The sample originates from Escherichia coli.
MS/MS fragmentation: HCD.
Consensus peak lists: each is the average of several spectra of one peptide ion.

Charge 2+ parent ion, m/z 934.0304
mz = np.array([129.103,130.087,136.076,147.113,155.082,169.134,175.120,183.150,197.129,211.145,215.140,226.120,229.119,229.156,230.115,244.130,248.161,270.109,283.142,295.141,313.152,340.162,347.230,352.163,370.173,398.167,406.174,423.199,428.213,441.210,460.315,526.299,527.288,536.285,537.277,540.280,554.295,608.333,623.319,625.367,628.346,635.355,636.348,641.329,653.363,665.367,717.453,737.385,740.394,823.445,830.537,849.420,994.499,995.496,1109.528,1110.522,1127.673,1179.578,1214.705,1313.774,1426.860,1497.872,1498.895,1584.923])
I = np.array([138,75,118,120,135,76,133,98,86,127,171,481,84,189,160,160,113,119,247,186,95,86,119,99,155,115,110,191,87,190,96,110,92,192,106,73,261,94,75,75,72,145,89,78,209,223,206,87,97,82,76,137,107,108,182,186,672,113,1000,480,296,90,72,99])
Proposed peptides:
1) GPQSALVSPEAIGSLIVTK | secure, 99%
Modifications: none
Order not shown by the fragments: G1-P2, P9-A11, G13-L15
Annotation:
147.113	y_1+
248.161	y_2+
347.230	y_3+
460.315	y_4+
717.453	y_7+
830.537	y_8+
1127.673	y_11+
1214.705	y_12+
1313.774	y_13+
1426.860	y_14+
1584.923	y_16+
155.082	b_2+
283.142	b_3+
370.173	b_4+
441.210	b_5+
554.295	b_6+
653.363	b_7+
740.394	b_8+
129.103	y_1-H2O+
130.087	y_1-NH3+
352.163	b_4-H2O+
423.199	b_5-H2O+
536.285	b_6-H2O+
635.355	b_7-H2O+
526.299	a_6+
625.367	a_7+
226.120	int. PQ
295.141	int. PQS-H2O
313.152	int. PQS
636.348	b_7-H2O+ isotope